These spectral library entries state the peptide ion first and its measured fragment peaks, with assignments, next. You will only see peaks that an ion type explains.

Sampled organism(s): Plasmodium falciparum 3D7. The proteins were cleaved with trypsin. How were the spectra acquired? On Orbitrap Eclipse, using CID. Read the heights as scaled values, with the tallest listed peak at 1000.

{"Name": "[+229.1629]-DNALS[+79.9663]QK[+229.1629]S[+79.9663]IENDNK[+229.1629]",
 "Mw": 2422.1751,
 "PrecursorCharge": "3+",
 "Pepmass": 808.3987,
 "mzs": [490.3194, 599.3537, 643.3618, 648.3433, 682.8540, 712.3837, 719.3893, 739.3959, 758.4315, 798.9100, 840.4438, 841.9306, 848.4326, 890.9198, 918.4501, 961.5172, 967.4399, 991.0154, 1030.5376],
 "intensities": [1000, 253, 609, 520, 343, 440, 548, 666, 298, 224, 228, 511, 585, 240, 832, 301, 308, 365, 322],
 "ion": ["y2", "b7-H3PO4++", "b4", "b7++", "b8-H3PO4++", "b5-H3PO4", "y4", "b9-H3PO4++", "y9-H3PO4++", "y9-NH3++", "b6-H3PO4", "y10-H3PO4++", "y5", "y10++", "b12-H3PO4++", "y6", "b12++", "y13-H3PO4++", "y7-H3PO4"]}
Posterior probability: 99%

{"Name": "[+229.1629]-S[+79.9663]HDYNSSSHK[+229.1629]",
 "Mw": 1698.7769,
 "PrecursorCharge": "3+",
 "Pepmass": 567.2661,
 "mzs": [230.1703, 257.1711, 300.6873, 344.2034, 376.2760, 378.7139, 387.7194, 397.1691, 414.6960, 444.7408, 458.2118, 463.6843, 513.3350, 517.2666, 526.2725, 551.2775, 561.2623, 600.3669, 613.7726, 649.2546, 652.3155, 687.3986, 714.3353, 774.4316, 828.3828],
 "intensities": [398, 250, 158, 115, 1000, 72, 176, 93, 233, 169, 156, 179, 413, 260, 903, 329, 241, 285, 139, 403, 197, 171, 212, 111, 80],
 "ion": ["tag ion", "y2++", "y3++", "y4++", "y1", "y5-H2O++", "y5++", "b1", "b5-H3PO4++", "y6++", "b6-H3PO4++", "b5++", "y2", "y7-H2O++", "y7++", "b3-H3PO4", "prec-H2O+++", "y3", "b9-H3PO4++", "b3", "y9++", "y4", "b4-H3PO4", "y5", "b5-H3PO4"]}
Posterior probability: 99%